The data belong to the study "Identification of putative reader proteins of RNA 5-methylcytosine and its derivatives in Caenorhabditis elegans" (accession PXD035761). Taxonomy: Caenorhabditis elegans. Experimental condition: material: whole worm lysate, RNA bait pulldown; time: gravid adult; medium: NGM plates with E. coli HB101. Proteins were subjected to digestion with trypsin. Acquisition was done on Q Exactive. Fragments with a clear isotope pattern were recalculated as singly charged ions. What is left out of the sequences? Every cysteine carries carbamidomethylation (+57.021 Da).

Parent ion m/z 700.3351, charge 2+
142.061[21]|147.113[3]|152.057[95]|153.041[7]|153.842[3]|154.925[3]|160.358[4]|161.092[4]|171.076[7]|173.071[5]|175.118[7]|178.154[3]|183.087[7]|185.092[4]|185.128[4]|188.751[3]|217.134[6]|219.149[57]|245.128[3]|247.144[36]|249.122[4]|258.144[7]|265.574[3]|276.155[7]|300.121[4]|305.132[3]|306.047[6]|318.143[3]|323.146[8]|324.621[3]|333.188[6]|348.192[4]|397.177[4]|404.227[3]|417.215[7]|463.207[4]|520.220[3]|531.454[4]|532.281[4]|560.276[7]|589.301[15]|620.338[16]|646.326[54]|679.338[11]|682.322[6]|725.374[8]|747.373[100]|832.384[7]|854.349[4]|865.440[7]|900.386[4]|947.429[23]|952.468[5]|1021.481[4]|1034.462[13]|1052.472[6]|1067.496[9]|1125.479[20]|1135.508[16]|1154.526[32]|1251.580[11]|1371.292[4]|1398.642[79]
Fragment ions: 175.118 y1+ +R | 333.188 y3+ +SA | 952.468 y9+ | 247.144 b2+ +FV | 417.215 b8++ | 1067.496 b10+ +SM[Oxidation] | 1154.526 b11+ +S | 463.207 y4-NH3+ | 1021.481 y10-H2O+ | 1135.508 y11-H2O+ | 219.149 a2+
Shortlist:
* FVNSAEGKSM[Oxidation]SAR (confidence 55%)
* FPSDSSVSAASTSR at M+1 (confidence 10%)
Another sequence also explains some of the peaks.
Observed mass: 1398.656 Da